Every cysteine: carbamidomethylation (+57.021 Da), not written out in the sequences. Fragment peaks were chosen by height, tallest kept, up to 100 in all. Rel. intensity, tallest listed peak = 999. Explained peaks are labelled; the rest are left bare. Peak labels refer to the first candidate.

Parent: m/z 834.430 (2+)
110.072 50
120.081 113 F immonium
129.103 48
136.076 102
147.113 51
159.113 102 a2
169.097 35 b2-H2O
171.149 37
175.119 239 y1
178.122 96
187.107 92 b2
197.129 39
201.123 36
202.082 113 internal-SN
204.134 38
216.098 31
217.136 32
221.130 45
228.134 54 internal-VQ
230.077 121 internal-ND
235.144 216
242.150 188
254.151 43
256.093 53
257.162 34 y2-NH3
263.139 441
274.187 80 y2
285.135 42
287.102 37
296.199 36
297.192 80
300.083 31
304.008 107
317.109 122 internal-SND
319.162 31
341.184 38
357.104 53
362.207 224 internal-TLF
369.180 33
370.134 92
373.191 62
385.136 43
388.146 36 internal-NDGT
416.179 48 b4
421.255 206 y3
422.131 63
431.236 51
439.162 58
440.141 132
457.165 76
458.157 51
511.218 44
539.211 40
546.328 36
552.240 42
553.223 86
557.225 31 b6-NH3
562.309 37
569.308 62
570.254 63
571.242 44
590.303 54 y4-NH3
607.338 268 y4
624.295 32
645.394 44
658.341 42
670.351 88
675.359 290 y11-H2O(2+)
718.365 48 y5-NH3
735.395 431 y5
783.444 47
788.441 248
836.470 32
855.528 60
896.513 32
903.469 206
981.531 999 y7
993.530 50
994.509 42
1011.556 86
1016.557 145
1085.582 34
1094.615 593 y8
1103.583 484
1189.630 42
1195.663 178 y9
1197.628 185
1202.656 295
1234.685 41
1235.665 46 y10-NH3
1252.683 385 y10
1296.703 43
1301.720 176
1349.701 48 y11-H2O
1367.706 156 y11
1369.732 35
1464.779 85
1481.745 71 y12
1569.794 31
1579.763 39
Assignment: VSNDGTLFVQWFVR (confidence 0.99)
Chemical formula: C78H114N20O21
Bonds covered: 11 of 13
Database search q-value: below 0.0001
Taxon: Helicobacter cinaedi

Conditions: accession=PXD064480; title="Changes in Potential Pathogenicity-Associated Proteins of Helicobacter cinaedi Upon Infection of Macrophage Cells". organism=Helicobacter cinaedi CCUG 18818 = ATCC BAA-847. Sample details: strain: ATCC BAA-847. Digestion enzyme: trypsin. Acquired on Q Exactive HF.